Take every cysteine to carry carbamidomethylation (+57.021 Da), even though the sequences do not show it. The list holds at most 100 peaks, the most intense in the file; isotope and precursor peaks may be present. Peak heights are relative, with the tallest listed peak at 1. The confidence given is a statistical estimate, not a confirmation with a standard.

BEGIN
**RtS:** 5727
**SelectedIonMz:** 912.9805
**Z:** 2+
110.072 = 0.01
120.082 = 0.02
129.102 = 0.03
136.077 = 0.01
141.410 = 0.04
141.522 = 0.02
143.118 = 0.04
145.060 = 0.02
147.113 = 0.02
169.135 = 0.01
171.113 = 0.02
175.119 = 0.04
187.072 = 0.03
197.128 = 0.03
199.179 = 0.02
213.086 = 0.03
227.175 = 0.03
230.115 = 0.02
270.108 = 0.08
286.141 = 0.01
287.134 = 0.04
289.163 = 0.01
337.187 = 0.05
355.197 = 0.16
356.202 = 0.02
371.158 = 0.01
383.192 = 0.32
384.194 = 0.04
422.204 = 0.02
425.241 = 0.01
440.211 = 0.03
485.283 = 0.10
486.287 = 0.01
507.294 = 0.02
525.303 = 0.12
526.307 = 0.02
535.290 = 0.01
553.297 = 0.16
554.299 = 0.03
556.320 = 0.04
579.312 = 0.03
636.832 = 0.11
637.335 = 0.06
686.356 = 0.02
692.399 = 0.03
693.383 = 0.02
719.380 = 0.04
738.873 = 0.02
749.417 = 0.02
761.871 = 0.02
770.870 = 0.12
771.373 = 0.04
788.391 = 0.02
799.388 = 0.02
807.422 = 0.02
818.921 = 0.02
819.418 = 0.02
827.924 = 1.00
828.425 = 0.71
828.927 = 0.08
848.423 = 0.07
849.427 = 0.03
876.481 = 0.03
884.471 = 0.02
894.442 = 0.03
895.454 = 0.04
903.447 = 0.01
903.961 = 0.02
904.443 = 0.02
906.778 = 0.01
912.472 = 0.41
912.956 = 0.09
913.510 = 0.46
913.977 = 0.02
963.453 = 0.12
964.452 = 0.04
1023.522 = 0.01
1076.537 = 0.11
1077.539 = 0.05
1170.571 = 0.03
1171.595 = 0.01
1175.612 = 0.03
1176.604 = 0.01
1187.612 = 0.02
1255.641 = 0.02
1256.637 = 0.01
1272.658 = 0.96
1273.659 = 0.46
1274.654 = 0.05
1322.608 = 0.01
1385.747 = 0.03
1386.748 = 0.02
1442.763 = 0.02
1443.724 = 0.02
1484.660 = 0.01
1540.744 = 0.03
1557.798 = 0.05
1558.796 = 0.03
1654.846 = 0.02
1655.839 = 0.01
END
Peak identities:
136.077 Imm-Y
143.118 a_2+
169.135 int. PV-CO
171.113 b_2+
175.119 y_1+
197.128 int. PV
213.086 int. PN[Deamidated]
270.108 int. PN[Deamidated]G
286.141 int. N[Deamidated]GI
289.163 y_2+
355.197 a_4+
356.202 a_4+ iso1
383.192 b_4+
384.194 b_4+ iso1
422.204 b_5-H2O+
425.241 int. PVID
440.211 b_5+
485.283 y_4+
486.287 y_4+ iso1
525.303 a_6+
526.307 a_6+ iso1
535.290 b_6-H2O+
553.297 b_6+
554.299 b_6+ iso1
556.320 y_5+
579.312 int. PN[Deamidated]GIPV
636.832 y_11++
637.335 y_11++ iso1
693.383 y_12++
719.380 y_6+
749.417 b_8+
818.921 y_15-H2O++
819.418 y_15-NH3++
827.924 y_15++
828.425 y_15++ iso1
828.927 y_15++ iso2
848.423 y_7+
849.427 y_7+ iso1
884.471 y_16++
903.961 precursor-H2O++
963.453 y_8+
964.452 y_8+ iso1
1076.537 y_9+
1077.539 y_9+ iso1
1175.612 y_10+
1255.641 y_11-NH3+
1256.637 y_11-NH3+ iso1
1272.658 y_11+
1273.659 y_11+ iso1
1274.654 y_11+ iso2
1385.747 y_12+
1386.748 y_12+ iso1
1442.763 y_13+
1557.798 y_14+
1558.796 y_14+ iso1
1654.846 y_15+
1655.839 y_15+ iso1
Leading candidate: GLPN[Deamidated]GIPVIDEYAPVNR
Chance of being right: 0.99
Modified residues: deamidation on N4; Share of listed intensity explained: 74%; Cleavages seen: 15 of 16; Residues the ladder does not order: P14-V15

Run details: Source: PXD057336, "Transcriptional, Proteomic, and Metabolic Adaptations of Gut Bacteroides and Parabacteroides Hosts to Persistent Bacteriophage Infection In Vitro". Protein cleavage by trypsin. Instrument: Orbitrap Exploris 480, HCD.